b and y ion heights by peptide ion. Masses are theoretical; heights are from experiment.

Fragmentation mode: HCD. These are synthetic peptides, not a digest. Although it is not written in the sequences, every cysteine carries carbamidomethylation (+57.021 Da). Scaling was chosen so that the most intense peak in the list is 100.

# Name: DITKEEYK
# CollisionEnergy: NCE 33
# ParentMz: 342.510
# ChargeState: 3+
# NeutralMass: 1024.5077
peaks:
147.113=75.0 y1
229.118=8.0 b2
310.176=100.0 y2
348.682=26.0 y5^2
399.206=58.0 y6^2
439.219=9.0 y3
568.261=98.0 y4
696.356=27.0 y5
797.404=5.0 y6

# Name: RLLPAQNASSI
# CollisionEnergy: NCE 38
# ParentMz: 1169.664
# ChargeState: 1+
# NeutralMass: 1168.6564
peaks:
219.134=15.8 y2
270.192=89.5 b2
306.166=15.8 y3
383.277=100.0 b3
480.329=15.8 b4
551.366=89.5 b5
619.305=15.8 y6
679.425=94.7 b6
787.394=79.0 y8
793.468=47.4 b7
900.479=31.6 y9
951.537=26.3 b9
1038.569=52.6 b10

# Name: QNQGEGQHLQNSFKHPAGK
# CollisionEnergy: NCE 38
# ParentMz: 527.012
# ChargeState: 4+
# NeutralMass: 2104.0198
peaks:
147.113=11.0 y1
186.616=6.0 y4^2
204.134=46.0 y2
243.109=17.0 b2
255.145=11.0 y5^2
275.171=24.0 y3
371.167=2.0 b3
372.224=100.0 y4
392.727=1.0 y7^2
436.243=7.0 y8^2
455.246=7.0 y12^3
493.264=7.0 y9^2
509.283=18.0 y5
516.939=5.0 y14^3
557.294=4.0 y10^2
578.961=4.0 y16^3
613.836=7.0 y11^2
637.378=12.0 y6
682.365=16.0 y12^2
774.905=4.0 y14^2
784.446=7.0 y7
839.426=2.0 y15^2
871.478=5.0 y8
985.521=7.0 y9
1113.580=2.0 y10

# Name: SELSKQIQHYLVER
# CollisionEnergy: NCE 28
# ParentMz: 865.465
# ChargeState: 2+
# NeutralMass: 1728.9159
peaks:
175.119=50.0 y1
217.082=25.0 b2
657.370=50.0 y10^2
673.352=50.0 b6
679.377=50.0 y5
700.886=75.0 y11^2
757.428=75.0 y12^2
786.436=25.0 b7
816.436=50.0 y6
944.495=75.0 y7
1057.579=75.0 y8
1185.637=100.0 y9

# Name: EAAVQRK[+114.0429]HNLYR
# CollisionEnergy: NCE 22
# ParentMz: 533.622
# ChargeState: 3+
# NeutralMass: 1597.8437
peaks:
201.087=10.0 b2
272.124=9.0 b3
371.193=4.0 b4
451.266=5.0 y3
517.778=20.0 b8^2
550.807=19.0 y7^2
565.309=19.0 y4
574.800=7.0 b9^2
614.837=53.0 y8^2
664.371=36.0 y9^2
699.889=100.0 y10^2
712.873=9.0 b11^2
735.408=9.0 y11^2

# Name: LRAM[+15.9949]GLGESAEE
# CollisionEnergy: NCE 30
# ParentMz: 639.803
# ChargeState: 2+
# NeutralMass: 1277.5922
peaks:
148.060=49.4 y1
270.192=7.1 b2
277.103=35.3 y2
348.140=11.8 y3
422.721=14.1 b8^2
435.172=8.2 y4
466.237=24.7 b9^2
488.265=22.4 b4
501.755=18.8 b10^2
545.286=5.9 b5
566.277=9.4 b11^2
621.236=5.9 y6
658.370=49.4 b6
715.392=18.8 b7
844.435=60.0 b8
931.467=42.4 b9
1002.504=100.0 b10
1131.546=37.6 b11